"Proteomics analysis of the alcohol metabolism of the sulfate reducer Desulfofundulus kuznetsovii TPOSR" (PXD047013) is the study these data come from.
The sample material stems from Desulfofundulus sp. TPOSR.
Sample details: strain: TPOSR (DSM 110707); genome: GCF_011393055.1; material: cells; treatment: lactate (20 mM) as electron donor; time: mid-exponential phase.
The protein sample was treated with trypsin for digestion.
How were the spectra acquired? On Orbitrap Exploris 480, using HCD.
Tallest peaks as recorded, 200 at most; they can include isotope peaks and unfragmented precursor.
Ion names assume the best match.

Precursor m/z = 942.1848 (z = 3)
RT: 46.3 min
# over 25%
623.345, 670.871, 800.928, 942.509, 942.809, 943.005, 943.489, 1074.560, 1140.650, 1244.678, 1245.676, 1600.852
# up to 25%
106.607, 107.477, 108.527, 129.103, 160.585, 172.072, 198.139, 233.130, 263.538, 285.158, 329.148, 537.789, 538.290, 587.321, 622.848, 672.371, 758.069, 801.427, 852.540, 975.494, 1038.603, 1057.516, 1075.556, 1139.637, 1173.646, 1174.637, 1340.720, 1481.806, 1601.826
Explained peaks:
* 852.540 = y8
* 1038.603 = y10 +DA
* 1139.637 = y11 +T
* 1481.806 = y14 +NDL
* 975.494 = b9
* 1074.560 = b10 +V
* 537.789 = b10^2
* 1173.646 = b11 +V
* 587.321 = b11^2
* 1244.678 = b12 +A
* 622.848 = b12^2
* 672.371 = b13^2 +V
* 129.103 = y1-H2O
* 1057.516 = b10-NH3
* 285.158 = int AVN
* 329.148 = int VND
* 538.290 = b10^2 13C
* 1075.556 = b10 13C
* 1140.650 = y11 13C
* 1245.676 = b12 13C
Ranked matches:
* AALNHPELEVVAVNDLTDAGTLAHLLK, high, 90%
Intensity explained: 42% | Cleavages seen: 8 of 26 | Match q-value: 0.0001 | Protein: Glyceraldehyde-3-phosphate dehydrogenase (SAMN02745219_00963, A0A1M6DLS5) | Measured neutral mass: 2823.533 Da